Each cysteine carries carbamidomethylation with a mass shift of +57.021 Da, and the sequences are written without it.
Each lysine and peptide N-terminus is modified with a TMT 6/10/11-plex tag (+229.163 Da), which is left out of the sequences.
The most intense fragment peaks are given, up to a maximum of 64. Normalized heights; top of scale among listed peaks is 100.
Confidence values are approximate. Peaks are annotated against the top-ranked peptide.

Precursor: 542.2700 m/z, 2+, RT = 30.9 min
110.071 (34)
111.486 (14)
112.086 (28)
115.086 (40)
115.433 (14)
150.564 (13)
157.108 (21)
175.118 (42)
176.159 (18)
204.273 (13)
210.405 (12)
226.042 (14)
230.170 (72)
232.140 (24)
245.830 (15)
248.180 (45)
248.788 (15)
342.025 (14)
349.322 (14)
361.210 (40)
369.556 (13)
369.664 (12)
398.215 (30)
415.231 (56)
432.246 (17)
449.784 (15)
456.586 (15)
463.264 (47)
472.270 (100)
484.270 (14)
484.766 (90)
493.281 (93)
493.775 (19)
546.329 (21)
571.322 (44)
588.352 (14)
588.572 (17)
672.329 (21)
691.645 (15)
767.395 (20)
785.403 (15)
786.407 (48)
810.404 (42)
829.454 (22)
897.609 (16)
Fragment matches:
y1 +R 175.12
y2 +G 232.14
b1 +M 361.21
b2 +A 432.25
b3 +R 588.35
y1-H2O 157.11
y4-H3PO4 398.22
b3-NH3 571.32
b4-NH3^2 369.66
prec-H3PO4^2 493.28
imm R-NH3 112.09
intact tag 230.17
Leading candidate: MARS(ph)PGR
Confidence: 50%
Other contenders: MARPS(ph)GR (confidence 10%)
Precursor neutral mass: 1082.525 Da

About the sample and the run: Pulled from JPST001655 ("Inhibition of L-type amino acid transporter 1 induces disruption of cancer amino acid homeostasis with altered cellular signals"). The sample was prepared from Homo sapiens. Sample details: material: biliary tract cancer cells; strain: KKU-055; time: 30 min; extract: Fe(III)-IMAC phosphopeptide enrichment. The proteins underwent trypsin digestion. Mass spectrometer: Q Exactive.